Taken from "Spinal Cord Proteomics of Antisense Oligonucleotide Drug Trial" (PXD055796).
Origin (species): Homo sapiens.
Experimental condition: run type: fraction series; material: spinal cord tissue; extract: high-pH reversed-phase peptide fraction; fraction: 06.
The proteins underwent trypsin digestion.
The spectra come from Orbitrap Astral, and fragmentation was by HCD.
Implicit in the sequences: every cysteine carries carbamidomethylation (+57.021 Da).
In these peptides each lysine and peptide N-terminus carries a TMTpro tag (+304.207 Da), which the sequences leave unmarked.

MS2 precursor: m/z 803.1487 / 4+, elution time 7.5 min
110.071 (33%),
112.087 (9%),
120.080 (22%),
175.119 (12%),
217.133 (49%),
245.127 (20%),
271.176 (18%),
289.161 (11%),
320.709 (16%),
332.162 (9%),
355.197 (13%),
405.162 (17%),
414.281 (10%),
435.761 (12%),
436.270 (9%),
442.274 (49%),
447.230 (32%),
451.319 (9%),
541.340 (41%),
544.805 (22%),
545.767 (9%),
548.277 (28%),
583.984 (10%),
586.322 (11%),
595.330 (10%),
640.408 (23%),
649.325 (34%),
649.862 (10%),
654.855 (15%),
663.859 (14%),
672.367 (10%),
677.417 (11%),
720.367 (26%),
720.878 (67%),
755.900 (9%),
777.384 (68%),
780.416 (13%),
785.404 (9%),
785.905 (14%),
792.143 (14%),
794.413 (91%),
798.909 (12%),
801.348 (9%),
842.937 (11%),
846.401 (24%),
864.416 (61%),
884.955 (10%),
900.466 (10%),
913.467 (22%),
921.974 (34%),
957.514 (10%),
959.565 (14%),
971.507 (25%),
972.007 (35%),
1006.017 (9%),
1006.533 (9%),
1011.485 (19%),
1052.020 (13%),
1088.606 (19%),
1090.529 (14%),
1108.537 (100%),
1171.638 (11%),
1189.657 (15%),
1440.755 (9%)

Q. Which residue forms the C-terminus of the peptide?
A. Arginine (R)

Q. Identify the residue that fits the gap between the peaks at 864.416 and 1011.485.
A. The residue mass of phenylalanine (F) is 147.068, which matches the gap of 147.069.

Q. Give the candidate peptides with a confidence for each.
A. HVVFTAETHNFPTGVCPFSGATTGTGGR
Estimated confidence: 0.99

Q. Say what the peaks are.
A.
110.071 immonium H
112.087 immonium R-NH3
120.080 immonium F
175.119 y1
217.133 internal FP-CO
245.127 internal FP
271.176 b2 2+
289.161 y3
320.709 b3 2+
332.162 internal PFS
355.197 internal PTGV
405.162 internal CPF
414.281 a1
435.761 b5-H2O 2+
442.274 b1
447.230 y5
541.340 b2
544.805 b7 2+
545.767 y12-H2O 2+
548.277 y6
586.322 b8-H2O 2+
595.330 b8 2+
640.408 b3
649.325 y7
654.855 b9-H2O 2+
663.859 b9 2+
720.367 y8
720.878 b10 2+
777.384 y9
785.404 b11-H2O 2+
785.905 b11-NH3 2+
794.413 b11 2+
842.937 b12 2+
846.401 y10-H2O
864.416 y10
884.955 b13-NH3 2+
913.467 b14-NH3 2+
921.974 b14 2+
959.565 b6
971.507 b15 2+
972.007 b15 2+ M+1
1011.485 y11
1088.606 b7
1090.529 y12-H2O
1108.537 y12
1171.638 b8-H2O
1189.657 b8
1440.755 b10

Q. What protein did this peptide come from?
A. Phosphoribosylformylglycinamidine synthase (PFAS, O15067), residues 303 to 330.

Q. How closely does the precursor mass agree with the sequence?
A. m/z (calc) = 803.1494; error = -0.9 ppm.

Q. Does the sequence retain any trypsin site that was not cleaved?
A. Missed sites: 0.

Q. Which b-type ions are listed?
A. b1, b2, b3, b6, b7, b8, b9, b10, b11, b12, b14 and b15.